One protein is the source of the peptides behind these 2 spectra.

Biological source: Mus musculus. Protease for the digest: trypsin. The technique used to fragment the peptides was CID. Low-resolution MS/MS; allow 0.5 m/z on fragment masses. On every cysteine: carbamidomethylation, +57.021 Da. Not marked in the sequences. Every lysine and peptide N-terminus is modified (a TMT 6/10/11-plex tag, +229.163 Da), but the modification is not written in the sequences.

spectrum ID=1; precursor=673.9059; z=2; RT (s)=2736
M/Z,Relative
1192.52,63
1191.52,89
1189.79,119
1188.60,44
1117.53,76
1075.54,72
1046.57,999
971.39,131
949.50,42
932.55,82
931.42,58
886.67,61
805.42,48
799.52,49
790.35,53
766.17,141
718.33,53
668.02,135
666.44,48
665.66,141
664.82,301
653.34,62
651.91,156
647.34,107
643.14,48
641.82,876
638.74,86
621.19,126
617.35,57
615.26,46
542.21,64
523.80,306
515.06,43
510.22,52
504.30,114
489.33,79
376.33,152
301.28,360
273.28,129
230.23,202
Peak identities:
a1: 273.28
b1: 301.28
y1: 376.33
y2: 504.30
y8²⁺: 523.80
b4: 542.21
y3: 617.35
parent-H2O²⁺: 664.82
y4: 718.33
y5: 805.42
y7-H2O: 931.42
y7-NH3: 932.55
y7: 949.50
b8: 971.39
y8: 1046.57
Possible sequences:
1) APGSSTLQK 99%

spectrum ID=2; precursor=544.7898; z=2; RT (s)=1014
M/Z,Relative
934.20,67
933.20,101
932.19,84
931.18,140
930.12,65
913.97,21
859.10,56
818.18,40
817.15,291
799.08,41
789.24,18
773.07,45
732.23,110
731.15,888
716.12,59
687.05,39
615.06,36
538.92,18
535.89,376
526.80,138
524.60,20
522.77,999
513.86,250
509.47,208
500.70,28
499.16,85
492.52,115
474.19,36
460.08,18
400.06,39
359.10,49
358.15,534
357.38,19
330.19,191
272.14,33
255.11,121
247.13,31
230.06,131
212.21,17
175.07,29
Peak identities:
y1: 175.07
y2-NH3: 255.11
y2: 272.14
a1: 330.19
b1: 358.15
b1 13C: 359.10
y4: 474.19
parent-H2O²⁺: 535.89
b3: 615.06
b4: 716.12
y6: 731.15
y6 13C: 732.23
b5-H2O: 799.08
b5: 817.15
b5 13C: 818.18
Possible sequences:
1) QPCTTPR 95%

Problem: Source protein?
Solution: Transcriptional repressor NF-X1 (Nfx1, B1AY10).

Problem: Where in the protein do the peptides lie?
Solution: QPCTTPR (848-854), APGSSTLQK (1092-1100).

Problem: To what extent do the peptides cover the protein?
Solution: That is 16 of 1114 residues, so 1%.